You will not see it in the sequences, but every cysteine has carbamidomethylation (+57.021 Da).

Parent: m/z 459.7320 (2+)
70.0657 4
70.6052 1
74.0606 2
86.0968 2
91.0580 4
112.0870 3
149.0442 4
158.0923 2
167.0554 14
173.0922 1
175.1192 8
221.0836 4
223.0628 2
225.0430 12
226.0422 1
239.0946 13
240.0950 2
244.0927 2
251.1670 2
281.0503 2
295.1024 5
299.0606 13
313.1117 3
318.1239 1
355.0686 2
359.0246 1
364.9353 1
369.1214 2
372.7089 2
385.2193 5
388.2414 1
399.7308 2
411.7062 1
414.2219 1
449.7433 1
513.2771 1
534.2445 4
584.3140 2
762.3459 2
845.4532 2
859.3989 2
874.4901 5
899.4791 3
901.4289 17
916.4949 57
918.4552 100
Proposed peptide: RIDQACR 0.90
Modifications: only the fixed ones
Backbone bonds with an ion: 4 of 6
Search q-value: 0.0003
Measured neutral mass: 917.449 Da
Order taken from the database: R1-D3
Fragment annotation:
m/z 86.0968: immonium L/I
m/z 112.0870: immonium R-NH3
m/z 158.0923: y1-NH3
m/z 175.1192: y1
m/z 318.1239: y2-NH3
m/z 385.2193: b3
m/z 513.2771: b4
m/z 534.2445: y4
m/z 584.3140: b5
m/z 918.4552: p

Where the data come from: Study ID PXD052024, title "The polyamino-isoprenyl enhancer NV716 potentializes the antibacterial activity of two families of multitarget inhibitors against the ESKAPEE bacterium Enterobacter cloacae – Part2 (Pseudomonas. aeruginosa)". Sample source (organism): Pseudomonas aeruginosa BWHPSA046. Sample conditions: strain: PAO1; material: total cell lysate; extract: streptavidin enrichment of desthiobiotin-clicked proteins. The digesting enzyme was trypsin. MS/MS acquired on Q Exactive Plus. Charge deconvolution was applied to those fragments whose charge was readable.